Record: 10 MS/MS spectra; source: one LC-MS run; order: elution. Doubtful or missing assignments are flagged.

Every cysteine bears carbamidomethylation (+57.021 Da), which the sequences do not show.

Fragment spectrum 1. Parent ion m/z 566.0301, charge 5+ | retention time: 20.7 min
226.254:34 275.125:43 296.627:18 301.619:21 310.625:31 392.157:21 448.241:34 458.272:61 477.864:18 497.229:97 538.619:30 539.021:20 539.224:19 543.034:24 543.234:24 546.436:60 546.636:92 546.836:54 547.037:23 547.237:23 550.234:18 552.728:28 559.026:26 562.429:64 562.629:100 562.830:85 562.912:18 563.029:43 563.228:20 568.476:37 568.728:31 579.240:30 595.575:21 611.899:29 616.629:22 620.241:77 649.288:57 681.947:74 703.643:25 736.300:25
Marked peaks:
* 275.13 = b2
* 301.62 = b5-H2O^2
* 310.63 = b5^2
* 392.16 = b6^2
* 448.24 = y8-H3PO4^2
* 458.27 = y4
* 477.86 = y11^3
* 497.23 = y8^2
* 538.62 = y22^5
* 546.44 = precursor-H3PO4^5
* 546.64 = precursor-H3PO4^5 iso1
* 546.84 = precursor-H3PO4^5 iso2
* 547.04 = precursor-H3PO4^5 iso3
* 562.43 = precursor-H2O^5
* 562.63 = precursor-NH3^5
* 562.83 = precursor-NH3^5 iso1
* 563.03 = precursor-NH3^5 iso2
* 563.23 = precursor-NH3^5 iso3
* 595.58 = y14^3
* 611.90 = b15^3
* 620.24 = b5
* 681.95 = y17^3
* 736.30 = y18^3
Top hit: HHESEYGTTHSEDRS[Phospho]PRDS[Phospho]PVSR 0.60; or HHESEYGTTHS[Phospho]EDRSPRDS[Phospho]PVSR 0.10; or HHESEYGTT[Phospho]HSEDRSPRDS[Phospho]PVSR 0.05

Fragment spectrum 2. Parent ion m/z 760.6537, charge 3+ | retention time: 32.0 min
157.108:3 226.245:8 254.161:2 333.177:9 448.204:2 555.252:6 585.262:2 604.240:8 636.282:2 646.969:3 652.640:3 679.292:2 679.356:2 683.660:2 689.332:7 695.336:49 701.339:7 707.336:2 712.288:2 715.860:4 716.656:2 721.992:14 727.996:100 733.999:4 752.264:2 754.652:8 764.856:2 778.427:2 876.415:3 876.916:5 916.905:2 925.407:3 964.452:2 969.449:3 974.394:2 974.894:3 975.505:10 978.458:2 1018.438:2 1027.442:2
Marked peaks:
* 254.16 = b2
* 333.18 = y3
* 448.20 = y4
* 555.25 = y10-H3PO4^2
* 585.26 = y5
* 604.24 = y10^2
* 679.36 = b5
* 707.34 = b11^2
* 715.86 = b12-H3PO4^2
* 728.00 = precursor-H3PO4^3
* 752.26 = y6
* 754.65 = precursor-H2O^3
* 764.86 = b12^2
* 778.43 = b6
* 925.41 = y8-H3PO4
* 974.39 = b15^2
* 974.89 = b15^2 iso1
* 975.51 = b8-H3PO4
* 1018.44 = b17-H3PO4^2
Top hit: RPVYYVQS[Phospho]PSRDS[Phospho]HDGEK 0.95
Elemental formula: C91H140N28O37P2 | Calculated monoisotopic mass: 2278.9409 Da | Residues the ladder does not order: R1-P2, V3-Y5, Q7-S8, P9-R11, G16-K18

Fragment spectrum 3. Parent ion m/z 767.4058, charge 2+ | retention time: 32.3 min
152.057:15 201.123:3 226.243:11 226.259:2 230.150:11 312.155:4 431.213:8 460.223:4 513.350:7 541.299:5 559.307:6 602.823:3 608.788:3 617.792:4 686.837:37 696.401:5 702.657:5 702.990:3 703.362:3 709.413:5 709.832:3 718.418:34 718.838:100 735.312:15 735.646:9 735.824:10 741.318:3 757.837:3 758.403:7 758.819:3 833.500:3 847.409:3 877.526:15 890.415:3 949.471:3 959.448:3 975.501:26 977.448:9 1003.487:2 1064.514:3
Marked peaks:
* 201.12 = b2
* 312.16 = b3-H2O
* 431.21 = b4
* 513.35 = y4
* 541.30 = b5-H2O
* 559.31 = b5
* 602.82 = y10^2
* 718.42 = precursor-H3PO4^2
* 758.40 = precursor-H2O^2
* 877.53 = y8-H3PO4
* 975.50 = y8
Top hit: ISETKPPTS[Phospho]PLRK 0.80; or ISETKPPT[Phospho]SPLRK 0.10

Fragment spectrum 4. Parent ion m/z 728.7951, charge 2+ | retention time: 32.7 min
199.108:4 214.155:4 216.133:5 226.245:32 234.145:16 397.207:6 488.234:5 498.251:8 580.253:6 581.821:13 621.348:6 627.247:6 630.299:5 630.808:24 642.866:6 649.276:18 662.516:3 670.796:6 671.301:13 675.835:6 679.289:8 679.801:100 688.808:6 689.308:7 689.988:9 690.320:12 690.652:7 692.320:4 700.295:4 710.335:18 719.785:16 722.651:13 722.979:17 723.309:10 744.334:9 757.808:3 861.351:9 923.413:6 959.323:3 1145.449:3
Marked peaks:
* 216.13 = y2-H2O
* 234.15 = y2
* 397.21 = y3
* 498.25 = y4
* 580.25 = b4
* 649.28 = b5-H3PO4
* 679.80 = precursor-H3PO4^2
* 692.32 = y6-H2O
* 710.34 = y6
* 719.79 = precursor-H2O^2
* 861.35 = b7-H3PO4
* 959.32 = b7
Top hit: MRYES[Phospho]PDTYSK 0.99
Elemental formula: C59H90N15O24PS | Calculated monoisotopic mass: 1455.5741 Da | Residues the ladder does not order: M1-E4, P6-D7, S10-K11

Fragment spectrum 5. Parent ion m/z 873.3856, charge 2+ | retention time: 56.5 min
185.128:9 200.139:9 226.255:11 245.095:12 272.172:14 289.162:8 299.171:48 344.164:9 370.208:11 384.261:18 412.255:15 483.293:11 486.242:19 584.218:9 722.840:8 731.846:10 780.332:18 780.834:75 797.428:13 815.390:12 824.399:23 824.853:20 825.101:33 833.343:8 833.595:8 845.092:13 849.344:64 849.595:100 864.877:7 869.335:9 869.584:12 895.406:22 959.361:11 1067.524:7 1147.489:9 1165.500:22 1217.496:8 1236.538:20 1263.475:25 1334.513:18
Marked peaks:
* 185.13 = b2
* 289.16 = y2
* 299.17 = b3
* 370.21 = internal-ANIA
* 384.26 = a4
* 412.26 = b4
* 483.29 = b5
* 486.24 = y4-H3PO4
* 584.22 = y4
* 780.33 = y6-H2O
* 797.43 = y7-H3PO4
* 824.40 = precursor-H3PO4^2
* 864.88 = precursor-NH3^2
* 895.41 = y7
* 1165.50 = y11-H3PO4
* 1236.54 = y12-H3PO4
* 1263.48 = y11
* 1334.51 = y12
Top hit: LANIAGGSS[Phospho]PTIQS[Phospho]NR 0.70; or LANIAGGS[Phospho]SPTIQS[Phospho]NR 0.20

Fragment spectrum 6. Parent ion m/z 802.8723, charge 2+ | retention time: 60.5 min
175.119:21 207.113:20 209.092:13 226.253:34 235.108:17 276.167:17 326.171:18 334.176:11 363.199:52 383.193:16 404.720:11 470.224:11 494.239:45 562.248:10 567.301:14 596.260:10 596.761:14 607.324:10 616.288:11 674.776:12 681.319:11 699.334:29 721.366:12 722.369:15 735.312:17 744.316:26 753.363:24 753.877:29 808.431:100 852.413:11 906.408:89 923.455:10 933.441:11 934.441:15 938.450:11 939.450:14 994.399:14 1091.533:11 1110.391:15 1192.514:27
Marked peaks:
* 175.12 = y1
* 326.17 = internal-PLD
* 383.19 = internal-GPLD
* 404.72 = y8-H3PO4^2
* 567.30 = y11-H3PO4^2
* 616.29 = y11^2
* 681.32 = b8-H2O
* 699.33 = b8
* 753.88 = precursor-H3PO4^2
* 808.43 = y8-H3PO4
* 906.41 = y8
* 923.46 = y9-H3PO4
Top hit: GATSGPLDPPAGEIS[Phospho]R 0.90
Elemental formula: C64H106N19O27P | Calculated monoisotopic mass: 1603.7243 Da | Residues the ladder does not order: G1-G5, P6-D8, P9-S15

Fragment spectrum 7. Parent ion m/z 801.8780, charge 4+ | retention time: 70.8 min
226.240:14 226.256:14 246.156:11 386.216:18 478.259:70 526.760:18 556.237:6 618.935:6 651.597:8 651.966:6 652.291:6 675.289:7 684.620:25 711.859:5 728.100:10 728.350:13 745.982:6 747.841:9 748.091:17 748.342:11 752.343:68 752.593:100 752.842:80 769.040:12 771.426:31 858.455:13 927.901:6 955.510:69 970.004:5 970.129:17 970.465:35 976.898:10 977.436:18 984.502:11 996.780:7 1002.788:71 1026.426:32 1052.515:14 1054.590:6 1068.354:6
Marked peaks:
* 386.22 = y7^2
* 478.26 = y9^2
* 556.24 = internal-PTNQD
* 752.34 = y27^4
* 752.59 = y27^4 iso1
* 752.84 = y27^4 iso2
* 771.43 = y7
* 858.46 = y8
* 955.51 = y9
* 970.00 = y18^2
* 1002.79 = y27^3
Top hit: VVPTNQDS[Phospho]DTEPKKETEGDVPSPADVIEK 0.30; or VVPT[Phospho]NQDSDTEPKKETEGDVPSPADVIEK 0.15; or VVPTNQDSDT[Phospho]EPKKETEGDVPSPADVIEK 0.10

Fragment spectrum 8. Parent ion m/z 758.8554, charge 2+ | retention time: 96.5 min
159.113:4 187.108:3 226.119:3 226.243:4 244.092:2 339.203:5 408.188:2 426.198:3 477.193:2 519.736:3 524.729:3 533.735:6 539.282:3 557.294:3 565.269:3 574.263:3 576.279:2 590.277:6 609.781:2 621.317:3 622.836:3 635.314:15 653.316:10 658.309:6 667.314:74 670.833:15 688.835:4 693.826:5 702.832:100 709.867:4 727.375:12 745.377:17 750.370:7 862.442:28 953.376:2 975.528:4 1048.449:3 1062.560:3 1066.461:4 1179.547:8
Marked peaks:
* 244.09 = b3-H3PO4
* 557.29 = b6-H3PO4
* 565.27 = y4
* 622.84 = y11-H3PO4^2
* 709.87 = precursor-H3PO4^2
* 862.44 = y7
* 975.53 = y8
* 1062.56 = y9
Top hit: SSS[Phospho]LSLPTVNFER 0.50; or SSSLS[Phospho]LPTVNFER 0.20; or S[Phospho]SSLSLPTVNFER 0.15

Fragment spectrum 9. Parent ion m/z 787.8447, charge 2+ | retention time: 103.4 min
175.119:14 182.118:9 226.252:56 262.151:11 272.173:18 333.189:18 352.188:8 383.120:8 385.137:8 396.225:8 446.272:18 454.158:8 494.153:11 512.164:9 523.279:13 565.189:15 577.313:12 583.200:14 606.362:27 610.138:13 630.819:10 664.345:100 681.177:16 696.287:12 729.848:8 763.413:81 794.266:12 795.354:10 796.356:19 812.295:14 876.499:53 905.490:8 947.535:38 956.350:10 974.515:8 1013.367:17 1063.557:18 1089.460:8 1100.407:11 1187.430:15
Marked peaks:
* 175.12 = y1
* 262.15 = y2
* 333.19 = y3
* 446.27 = y4
* 577.31 = y5
* 610.14 = b5-H2O
* 630.82 = y12-H3PO4^2
* 664.35 = y6
* 681.18 = b6-H2O
* 763.41 = y7
* 794.27 = b7-H2O
* 876.50 = y8
* 947.54 = y9
Top hit: ESS[Phospho]DEALVSMLASR 0.80; or ES[Phospho]SDEALVSMLASR 0.20

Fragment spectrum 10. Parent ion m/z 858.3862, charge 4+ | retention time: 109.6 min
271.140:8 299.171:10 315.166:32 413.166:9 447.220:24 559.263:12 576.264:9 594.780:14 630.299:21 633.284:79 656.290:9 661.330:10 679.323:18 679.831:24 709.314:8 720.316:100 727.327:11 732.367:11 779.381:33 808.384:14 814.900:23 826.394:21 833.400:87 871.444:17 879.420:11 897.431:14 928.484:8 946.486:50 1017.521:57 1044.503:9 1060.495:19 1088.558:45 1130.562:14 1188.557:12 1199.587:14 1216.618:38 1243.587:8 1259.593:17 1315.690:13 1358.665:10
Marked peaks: nothing assigned
Top hit: LMPEPTAIALLYAQQQQM[Oxidation]TTHDNM[Oxidation]GS[Phospho]GSER 0.35; or LM[Oxidation]PEPTAIALLYAQQQQMTTHDNM[Oxidation]GS[Phospho]GSER 0.15
Apparently also in the isolation window: SINPDEAVAYGAAVQAAILSGEGNEK, 3+, precursor 858.76. Ions: b3 315.17, y4 447.22, y5 576.26, y6 633.28, b6 656.29, y7 720.32, b7 727.33, b8 826.39, y8 833.40, b9 897.43, y9 946.49, y10 1017.52, b10 1060.50, y11 1088.56, b12 1188.56, y12 1216.62, b13 1259.59, y13 1315.69, b14 1358.67

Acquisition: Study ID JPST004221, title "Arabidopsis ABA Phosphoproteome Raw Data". The sample comes from Arabidopsis thaliana. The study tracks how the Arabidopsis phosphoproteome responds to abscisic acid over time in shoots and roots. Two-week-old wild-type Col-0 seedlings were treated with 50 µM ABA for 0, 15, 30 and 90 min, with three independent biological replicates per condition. The sample: strain: Col-0; genotype: wild type; material: root; treatment: abscisic acid (ABA); dose: 50 µM; time: 0 min; extract: phosphopeptide enrichment (HAMMOC). Cleavage enzyme: trypsin. MS2 spectra: HCD, acquired on Q Exactive.